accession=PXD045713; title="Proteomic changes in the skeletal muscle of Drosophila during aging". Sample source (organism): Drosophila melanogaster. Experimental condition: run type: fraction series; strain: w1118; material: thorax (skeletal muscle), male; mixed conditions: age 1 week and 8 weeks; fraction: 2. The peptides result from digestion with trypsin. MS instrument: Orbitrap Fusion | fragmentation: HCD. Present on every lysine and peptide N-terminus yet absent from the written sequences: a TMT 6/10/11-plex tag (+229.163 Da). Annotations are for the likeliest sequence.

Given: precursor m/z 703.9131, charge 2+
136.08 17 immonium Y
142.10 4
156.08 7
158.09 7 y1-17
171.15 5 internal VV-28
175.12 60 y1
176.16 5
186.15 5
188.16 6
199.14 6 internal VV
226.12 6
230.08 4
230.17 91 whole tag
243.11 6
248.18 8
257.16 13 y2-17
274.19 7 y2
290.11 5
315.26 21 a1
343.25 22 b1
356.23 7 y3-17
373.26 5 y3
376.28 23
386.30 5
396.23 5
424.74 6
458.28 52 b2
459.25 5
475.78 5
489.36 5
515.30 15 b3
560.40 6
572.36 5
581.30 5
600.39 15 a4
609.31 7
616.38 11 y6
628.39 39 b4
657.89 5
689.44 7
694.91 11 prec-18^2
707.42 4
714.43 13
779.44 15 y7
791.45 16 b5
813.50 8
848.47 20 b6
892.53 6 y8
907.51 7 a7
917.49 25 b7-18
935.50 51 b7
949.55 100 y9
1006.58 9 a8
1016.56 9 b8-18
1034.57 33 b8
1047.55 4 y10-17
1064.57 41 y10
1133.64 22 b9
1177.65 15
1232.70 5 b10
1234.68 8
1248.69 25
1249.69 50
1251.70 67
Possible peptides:
* LDGLYGSVVVR (99%)
Molecular formula: C61[13C]4H108N15[15N]O18
Share of listed intensity explained: 70%
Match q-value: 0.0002
Residues whose order the peaks leave open: none